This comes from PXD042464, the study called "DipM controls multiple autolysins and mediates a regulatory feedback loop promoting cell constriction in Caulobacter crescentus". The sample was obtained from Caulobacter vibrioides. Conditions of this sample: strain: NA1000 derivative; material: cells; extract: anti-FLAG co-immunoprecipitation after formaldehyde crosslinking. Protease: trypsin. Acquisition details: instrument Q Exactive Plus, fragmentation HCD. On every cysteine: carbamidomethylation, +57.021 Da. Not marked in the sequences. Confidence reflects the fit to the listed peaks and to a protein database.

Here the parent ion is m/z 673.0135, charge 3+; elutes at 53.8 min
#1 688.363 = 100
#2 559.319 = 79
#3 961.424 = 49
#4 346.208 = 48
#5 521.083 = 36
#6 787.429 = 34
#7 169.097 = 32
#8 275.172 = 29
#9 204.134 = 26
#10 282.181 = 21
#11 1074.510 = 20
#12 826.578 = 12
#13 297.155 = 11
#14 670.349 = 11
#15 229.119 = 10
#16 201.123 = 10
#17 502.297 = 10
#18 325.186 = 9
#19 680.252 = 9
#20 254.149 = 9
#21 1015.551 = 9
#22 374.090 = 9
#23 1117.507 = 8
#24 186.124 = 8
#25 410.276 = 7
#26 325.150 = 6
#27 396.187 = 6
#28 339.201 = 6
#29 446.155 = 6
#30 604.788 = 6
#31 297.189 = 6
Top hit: GVPAISFGSGEDLVEGGVAAGK
Confidence in the match: confident
Mods: none | Theoretical neutral mass: 2016.0164 Da | Precursor mass error: +1.1 ppm | Explained intensity: 71% | Cleavages seen: 11 of 21 | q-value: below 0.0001 | Protein match: M28-family zinc peptidase (CCNA_03205, A0A0H3CE84) | Order not shown by the fragments: G1-P3, I5-E11, G17-V18, G21-K22
Assignments:
ion	m/z
internal-PA	169.097
y2-H2O	186.124
internal-IS	201.123
y2	204.134
internal-DL	229.119
b3	254.149
y3	275.172
internal-PAI	282.181
a4	297.189
b4	325.186
y4	346.208
y6	502.297
y7	559.319
y8-H2O	670.349
y8	688.363
y9	787.429
y11	1015.551
b12	1117.507